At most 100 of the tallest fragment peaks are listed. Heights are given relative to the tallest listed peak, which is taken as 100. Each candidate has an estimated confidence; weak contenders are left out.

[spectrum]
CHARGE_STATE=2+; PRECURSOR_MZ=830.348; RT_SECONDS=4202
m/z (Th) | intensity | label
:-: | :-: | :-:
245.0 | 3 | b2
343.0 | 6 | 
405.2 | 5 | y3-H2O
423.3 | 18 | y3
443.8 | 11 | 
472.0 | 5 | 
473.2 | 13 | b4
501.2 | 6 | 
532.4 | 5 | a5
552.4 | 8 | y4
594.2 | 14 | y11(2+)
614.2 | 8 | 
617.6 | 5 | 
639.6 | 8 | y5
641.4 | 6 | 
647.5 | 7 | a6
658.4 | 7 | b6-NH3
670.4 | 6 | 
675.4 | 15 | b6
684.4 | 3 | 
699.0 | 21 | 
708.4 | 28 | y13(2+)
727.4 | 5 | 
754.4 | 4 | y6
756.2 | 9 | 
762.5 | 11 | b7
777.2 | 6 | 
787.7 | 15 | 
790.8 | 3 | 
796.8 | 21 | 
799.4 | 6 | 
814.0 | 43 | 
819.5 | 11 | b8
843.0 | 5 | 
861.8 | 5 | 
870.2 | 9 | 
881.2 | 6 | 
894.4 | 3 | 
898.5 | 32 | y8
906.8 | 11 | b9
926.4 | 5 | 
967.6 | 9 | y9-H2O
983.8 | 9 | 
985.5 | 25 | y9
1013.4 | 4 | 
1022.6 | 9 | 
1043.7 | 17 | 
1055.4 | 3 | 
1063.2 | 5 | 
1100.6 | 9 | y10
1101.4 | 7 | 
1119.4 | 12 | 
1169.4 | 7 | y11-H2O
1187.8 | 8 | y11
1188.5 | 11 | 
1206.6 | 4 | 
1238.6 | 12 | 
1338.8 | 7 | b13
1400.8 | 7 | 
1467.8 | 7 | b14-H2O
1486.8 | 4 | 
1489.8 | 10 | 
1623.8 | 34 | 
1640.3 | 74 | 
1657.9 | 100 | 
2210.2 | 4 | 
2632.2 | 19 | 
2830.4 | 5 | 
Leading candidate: IMVESDSGSDSETFR
Conf.: 99%
Modified residues: none
Calculated mass: 1658.7094 Da
Matched intensity: 32%
Bonds covered: 11 of 14
Source protein: Immunoglobulin-like fold-containing (dnl_50070, A0A975BC41)
Protein positions: 105-119
Order not shown by the fragments: I1-M2, V3-E4, F14-R15

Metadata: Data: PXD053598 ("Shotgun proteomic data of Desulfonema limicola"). Sample from Desulfonema limicola str. Jadebusen. Proteogenomic study of substrate-dependent catabolic and regulatory networks in the sulfate-reducing family Desulfobacteraceae. This dataset covers shotgun proteomes (soluble fraction) of Desulfonema limicola grown anaerobically with different organic substrates, here butyrate and a fatty acid mix, in biological replicates. Sample details: strain: Jadebusen; material: cells; extract: whole-cell urea/thiourea lysate, tryptic in-solution digest (shotgun). Proteins were digested with trypsin. The instrument used was Bruker Daltonics amaZon series. Fragment m/z values are accurate only to about 0.5.